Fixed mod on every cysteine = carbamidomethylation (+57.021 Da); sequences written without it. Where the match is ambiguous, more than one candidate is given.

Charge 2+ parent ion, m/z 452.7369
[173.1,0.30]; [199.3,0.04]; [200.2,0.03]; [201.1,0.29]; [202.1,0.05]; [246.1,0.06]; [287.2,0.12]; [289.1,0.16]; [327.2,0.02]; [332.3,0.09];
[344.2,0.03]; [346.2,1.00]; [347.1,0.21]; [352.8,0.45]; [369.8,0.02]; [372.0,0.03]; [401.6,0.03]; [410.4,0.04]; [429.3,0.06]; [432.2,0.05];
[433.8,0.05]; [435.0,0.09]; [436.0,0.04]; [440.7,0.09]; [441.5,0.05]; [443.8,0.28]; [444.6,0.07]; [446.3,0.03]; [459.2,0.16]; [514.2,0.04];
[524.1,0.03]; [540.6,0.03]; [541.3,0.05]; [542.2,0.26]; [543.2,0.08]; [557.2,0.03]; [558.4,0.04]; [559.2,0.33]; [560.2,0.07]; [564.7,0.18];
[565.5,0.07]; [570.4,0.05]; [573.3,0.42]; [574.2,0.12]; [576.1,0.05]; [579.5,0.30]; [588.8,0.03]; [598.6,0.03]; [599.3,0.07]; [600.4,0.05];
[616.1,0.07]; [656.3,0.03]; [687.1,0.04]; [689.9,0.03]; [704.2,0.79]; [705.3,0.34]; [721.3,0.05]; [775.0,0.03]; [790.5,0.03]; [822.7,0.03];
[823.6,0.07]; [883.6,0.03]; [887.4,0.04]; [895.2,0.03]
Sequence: SLMNLGGGR [0.99]
Monoisotopic mass: 903.4596 Da
Precursor mass error: -0.4 ppm
Intensity explained: 69%
Bonds covered: 5 of 8
From protein: Keratin, type II cytoskeletal 1 (Krt1, P04104)
Protein's organism: Mus musculus
Precursor neutral mass: 903.459 Da
Identified fragments:
m/z 173.1: a(2)
m/z 201.1: b(2)
m/z 287.2: y(6)(2+)
m/z 289.1: y(3)
m/z 332.3: b(3)
m/z 346.2: y(4)
m/z 352.8: y(7)(2+)
m/z 443.8: precursor-18(2+)
m/z 446.3: b(4)
m/z 459.2: y(5)
m/z 541.3: b(5)-18
m/z 542.2: b(5)-17
m/z 543.2: b(5)-17+i
m/z 559.2: b(5)
m/z 560.2: b(5)+i
m/z 573.3: y(6)
m/z 574.2: y(6)+i
m/z 599.3: b(6)-17
m/z 656.3: b(7)-17
m/z 704.2: y(7)
m/z 705.3: y(7)+i

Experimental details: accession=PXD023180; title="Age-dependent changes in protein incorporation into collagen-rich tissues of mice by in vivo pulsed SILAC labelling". The biological source of the sample is Mus musculus. The sample: treatment: pulsed SILAC heavy lysine diet. Proteolytic enzyme: trypsin. The technique used to fragment the peptides was CID. MS2 resolution: low (0.5 m/z tolerance).